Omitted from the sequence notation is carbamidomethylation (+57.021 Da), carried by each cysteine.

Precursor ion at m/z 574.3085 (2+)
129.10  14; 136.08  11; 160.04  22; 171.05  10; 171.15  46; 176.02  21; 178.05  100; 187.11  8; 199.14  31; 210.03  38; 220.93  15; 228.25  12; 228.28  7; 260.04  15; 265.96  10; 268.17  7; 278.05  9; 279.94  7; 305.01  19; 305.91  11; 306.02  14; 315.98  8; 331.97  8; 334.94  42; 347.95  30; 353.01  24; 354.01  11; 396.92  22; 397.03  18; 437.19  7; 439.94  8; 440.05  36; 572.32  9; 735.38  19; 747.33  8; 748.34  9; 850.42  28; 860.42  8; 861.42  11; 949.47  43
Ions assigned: imm Y at 136.08, a2 at 171.15, b2 at 199.14, y5 at 572.32, y6 at 735.38, y7 at 850.42, y8 at 949.47
What it could be:
- VVVDYTQPAR, fairly confident
PTMs: none | Chemical formula: C51H82N14O16 | Theoretical neutral mass: 1146.6033 Da | Cleavages seen: 4 of 9 | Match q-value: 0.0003 | Order not fixed by the main ion series: T6-R10

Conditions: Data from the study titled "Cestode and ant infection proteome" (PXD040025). This one is from Temnothorax nylanderi. Cleavage enzyme: trypsin. The spectra come from Q Exactive HF, and fragmentation was by HCD.